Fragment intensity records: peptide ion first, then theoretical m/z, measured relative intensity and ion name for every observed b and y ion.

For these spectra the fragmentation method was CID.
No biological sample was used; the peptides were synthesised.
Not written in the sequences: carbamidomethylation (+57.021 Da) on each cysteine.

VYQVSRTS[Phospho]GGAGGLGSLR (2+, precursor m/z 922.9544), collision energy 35
BEGIN PEAKS
844.464=100 y10
1001.445=50 b8
873.420=43 y17++
730.421=21 y8
1115.488=20 b10
659.383=18 y7
834.447=18 b7
733.399=16 b6
1186.525=13 b11
1243.547=13 b12
602.362=12 y6
787.442=11 y9
1011.462=10 y11
432.257=8 y4
678.325=8 y14++
791.888=8 y16++
835.898=8 b17++
1413.652=7 b14
391.198=6 b3
545.341=5 y5
1268.611=5 y13
490.266=4 b4
727.859=4 y15++
735.840=4 b15++
1112.510=4 y12
375.235=3 y3
1355.643=3 y14
1470.674=3 b15
1670.790=3 b17
422.735=2 y10++
593.766=2 b11++
622.277=2 b12++
634.809=2 y13++
707.330=2 b14++
779.357=2 b16++
1300.568=2 b13
1454.711=2 y15
288.203=1 y2
558.248=1 b10++
577.298=1 b5
650.788=1 b13++
1058.467=1 b9
END PEAKS

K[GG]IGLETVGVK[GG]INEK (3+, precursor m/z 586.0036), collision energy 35
BEGIN PEAKS
901.510=100 y7
451.259=84 y7++
745.420=84 y5
700.891=64 y12++
503.282=62 y4
756.425=61 b6
855.493=40 b7
390.198=35 y3
356.229=33 b2
373.214=30 y5++
422.748=29 y6++
500.793=29 y8++
627.364=29 b10++
757.433=27 y13++
912.515=27 b8
805.449=25 b13++
655.377=23 b5
844.489=20 y6
1011.583=19 b9
683.906=17 b11++
551.317=16 y9++
328.192=15 b5++
526.335=12 b4
672.380=11 y11++
456.761=10 b8++
740.928=9 b12++
506.295=8 b9++
378.716=7 b6++
615.838=7 y10++
276.155=6 y2
1000.579=6 y8
413.251=5 b3
428.250=5 b7++
1101.626=3 y9
END PEAKS

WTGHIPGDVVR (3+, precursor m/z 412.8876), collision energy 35
BEGIN PEAKS
321.682=100 y6++
475.264=24 y9++
642.357=23 y6
525.788=16 y10++
595.299=14 b5
545.304=12 y5
482.215=8 b4
274.187=7 y2
373.256=7 y3
378.224=6 y7++
288.134=5 b2
298.153=5 b5++
488.283=4 y4
175.119=2 y1
187.132=2 y3++
375.190=2 b7++
446.754=2 y8++
244.645=1 y4++
346.679=1 b6++
432.704=1 b8++
END PEAKS